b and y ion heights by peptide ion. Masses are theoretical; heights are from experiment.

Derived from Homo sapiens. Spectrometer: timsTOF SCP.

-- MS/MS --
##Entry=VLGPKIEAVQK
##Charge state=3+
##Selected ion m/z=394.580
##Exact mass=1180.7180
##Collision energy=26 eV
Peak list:
(275.171,1000) [y2+]
(374.240,682) [y3+]
(445.277,621) [y4+]
(574.320,705) [y5+]
(687.404,697) [y6+]
(815.499,318) [y7+]
(912.551,402) [y8+]

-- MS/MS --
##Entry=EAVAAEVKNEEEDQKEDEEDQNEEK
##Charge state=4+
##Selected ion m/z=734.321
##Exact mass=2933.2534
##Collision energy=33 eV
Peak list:
(571.272,543) [b6+]
(647.299,614) [y5+]
(760.821,943) [y12++]
(762.326,721) [y6+]
(818.334,1000) [y13++]
(1020.412,536) [y8+]
(1068.920,929) [y17++]
(1182.501,729) [y19++]

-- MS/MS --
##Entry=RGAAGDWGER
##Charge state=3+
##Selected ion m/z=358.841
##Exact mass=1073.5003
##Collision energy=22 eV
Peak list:
(356.204,308) [b4+]
(361.183,1000) [y3+]
(413.226,457) [b5+]
(528.253,556) [b6+]
(547.262,423) [y4+]
(662.289,132) [y5+]

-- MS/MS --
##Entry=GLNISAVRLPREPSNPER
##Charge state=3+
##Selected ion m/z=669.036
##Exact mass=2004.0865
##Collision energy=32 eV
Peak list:
(285.156,453) [b3+]
(401.214,622) [y3+]
(589.362,743) [b11++]
(597.815,831) [y10++]
(653.883,750) [b12++]
(699.342,514) [y6+]
(745.926,1000) [b14++]
(760.918,669) [y13++]
(804.434,588) [y14++]
(851.473,729) [b16++]
(915.995,824) [b17++]
(917.998,683) [y16++]